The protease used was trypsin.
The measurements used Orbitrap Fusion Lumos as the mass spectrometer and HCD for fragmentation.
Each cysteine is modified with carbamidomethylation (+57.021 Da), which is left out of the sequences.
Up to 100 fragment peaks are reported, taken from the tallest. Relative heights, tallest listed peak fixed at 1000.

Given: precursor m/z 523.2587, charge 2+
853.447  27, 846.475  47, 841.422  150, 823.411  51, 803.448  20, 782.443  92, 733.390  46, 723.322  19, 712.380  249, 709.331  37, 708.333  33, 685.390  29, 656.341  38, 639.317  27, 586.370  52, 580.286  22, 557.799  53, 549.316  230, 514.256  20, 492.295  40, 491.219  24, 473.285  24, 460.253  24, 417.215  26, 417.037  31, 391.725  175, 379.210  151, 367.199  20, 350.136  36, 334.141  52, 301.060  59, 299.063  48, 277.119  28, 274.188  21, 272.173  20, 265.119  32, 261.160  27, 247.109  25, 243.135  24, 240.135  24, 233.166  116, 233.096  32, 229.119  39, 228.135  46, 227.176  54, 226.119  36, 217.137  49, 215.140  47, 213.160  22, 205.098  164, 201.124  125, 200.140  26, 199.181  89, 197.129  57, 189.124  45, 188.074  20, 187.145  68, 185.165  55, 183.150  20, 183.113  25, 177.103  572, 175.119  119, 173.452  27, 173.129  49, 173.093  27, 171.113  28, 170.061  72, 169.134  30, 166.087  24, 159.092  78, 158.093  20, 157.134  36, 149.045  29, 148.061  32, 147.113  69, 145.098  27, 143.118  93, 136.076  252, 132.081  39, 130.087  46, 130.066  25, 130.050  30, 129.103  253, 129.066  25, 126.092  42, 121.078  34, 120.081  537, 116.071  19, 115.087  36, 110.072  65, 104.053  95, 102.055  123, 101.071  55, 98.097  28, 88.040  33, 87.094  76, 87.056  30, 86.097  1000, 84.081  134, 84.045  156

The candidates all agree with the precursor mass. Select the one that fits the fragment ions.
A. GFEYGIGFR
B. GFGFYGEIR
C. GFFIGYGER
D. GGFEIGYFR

GFEYGIGFR, choice A.

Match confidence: firm
Peak annotations:
  175.119 y(1)+
  379.210 y(3)+
  492.295 y(4)+
  549.316 y(5)+
  712.380 y(6)+
  841.422 y(7)+
  205.098 b(2)+
  334.141 b(3)+
  158.093 y(1)-NH3+
  823.411 y(7)-H2O+
  177.103 a(2)+
  514.256 prec-H2O++
  143.118 int. GI-CO
  171.113 int. GI
  228.135 int. GIG
  277.119 int. FE
  350.136 int. EYG
  84.045 imm E-H2O
  86.097 imm L/I
  102.055 imm E
  120.081 imm F
  136.076 imm Y